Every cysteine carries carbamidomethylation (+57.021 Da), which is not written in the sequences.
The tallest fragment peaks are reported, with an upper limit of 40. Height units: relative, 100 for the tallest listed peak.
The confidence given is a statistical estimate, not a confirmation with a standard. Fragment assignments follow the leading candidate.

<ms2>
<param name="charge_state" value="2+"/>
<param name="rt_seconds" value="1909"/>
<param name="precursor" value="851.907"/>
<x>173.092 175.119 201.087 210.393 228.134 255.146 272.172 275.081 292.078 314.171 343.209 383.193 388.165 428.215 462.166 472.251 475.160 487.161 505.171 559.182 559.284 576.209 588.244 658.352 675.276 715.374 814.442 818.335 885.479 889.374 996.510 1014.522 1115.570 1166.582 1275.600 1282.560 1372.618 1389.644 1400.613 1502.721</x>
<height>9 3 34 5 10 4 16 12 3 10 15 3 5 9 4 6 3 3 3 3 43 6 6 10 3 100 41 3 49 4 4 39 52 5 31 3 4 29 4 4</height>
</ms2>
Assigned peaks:
y1	175.119
y2	272.172
y3	343.209
y4	472.251
y5	559.284
y6	658.352
y7	715.374
y8	814.442
y9	885.479
y10	1014.522
y11	1115.570
y12	1275.600
y13	1389.644
y14	1502.721
b2	201.087
b3	314.171
b4	428.215
b5	588.244
b7	818.335
b8	889.374
y2-NH3	255.146
y10-H2O	996.510
y13-NH3	1372.618
a2	173.092
int. IN	228.134
int. NC	275.081
int. INC	388.165
int. CTEA	462.166
int. NCTE	505.171
Rank 1: AEINCTEAVGVSEAPR
Estimated confidence: 99%
PTMs: only the fixed ones
Molecular formula: C69H115N21O27S
Share of listed intensity explained: 93%
Bond coverage: 14 of 15
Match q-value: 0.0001
Protein match: Hydrogenase large subunit (hoxH, P74018)
Residues: 362-377
Neutral mass: 1701.799 Da
Order not shown by the fragments: A1-E2

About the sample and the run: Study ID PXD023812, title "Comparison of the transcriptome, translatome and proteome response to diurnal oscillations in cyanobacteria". Sample: Synechocystis sp. PCC 6803 substr. GT-I. The sample: strain: PCC 6803 substrain GT-I; material: cells; medium: BG-11; setting: turbidostat photobioreactor, artificial day-night light regime, 7% CO2. The proteins were cleaved with trypsin. Instrument used: Q Exactive HF. Fragmentation used: HCD.